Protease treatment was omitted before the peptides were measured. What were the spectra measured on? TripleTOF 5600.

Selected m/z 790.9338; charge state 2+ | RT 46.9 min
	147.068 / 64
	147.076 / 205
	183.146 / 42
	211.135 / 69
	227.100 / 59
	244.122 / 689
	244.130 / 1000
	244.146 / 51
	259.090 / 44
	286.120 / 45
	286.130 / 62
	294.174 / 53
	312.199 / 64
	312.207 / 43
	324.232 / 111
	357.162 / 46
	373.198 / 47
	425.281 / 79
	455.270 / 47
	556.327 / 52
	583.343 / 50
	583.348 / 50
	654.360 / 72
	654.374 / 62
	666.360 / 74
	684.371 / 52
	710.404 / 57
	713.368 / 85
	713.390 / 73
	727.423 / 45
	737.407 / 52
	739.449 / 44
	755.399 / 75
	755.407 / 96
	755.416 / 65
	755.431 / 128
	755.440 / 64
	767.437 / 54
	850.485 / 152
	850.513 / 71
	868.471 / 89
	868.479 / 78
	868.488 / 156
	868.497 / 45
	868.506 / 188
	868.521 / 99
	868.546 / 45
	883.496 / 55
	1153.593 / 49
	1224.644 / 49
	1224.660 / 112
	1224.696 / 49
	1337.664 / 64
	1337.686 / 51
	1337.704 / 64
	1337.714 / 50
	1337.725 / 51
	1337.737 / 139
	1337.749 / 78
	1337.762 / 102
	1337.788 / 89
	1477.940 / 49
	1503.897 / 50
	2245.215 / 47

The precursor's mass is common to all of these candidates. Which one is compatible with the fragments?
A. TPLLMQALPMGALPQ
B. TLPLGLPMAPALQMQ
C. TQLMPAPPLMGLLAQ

Answer: A
Looking at matched b and y ions, we get 12 for A, 3 for B and 1 for C.

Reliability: very strong
Ion assignments:
- 147.076: y1
- 244.130: y2
- 713.368: y7
- 312.199: b3
- 425.281: b4
- 556.327: b5
- 684.371: b6
- 755.416: b7
- 868.497: b8
- 1153.593: b11
- 1224.644: b12
- 1337.737: b13
- 227.100: y2-NH3
- 294.174: b3-H2O
- 666.360: b6-H2O
- 737.407: b7-H2O
- 850.485: b8-H2O
- 727.423: a7
- 286.120: int(PMG)
- 324.232: int(PLL)
- 357.162: int(PMGA)
- 373.198: int(LMQ)
- 455.270: int(PLLM)
- 654.360: int(PLLMQA)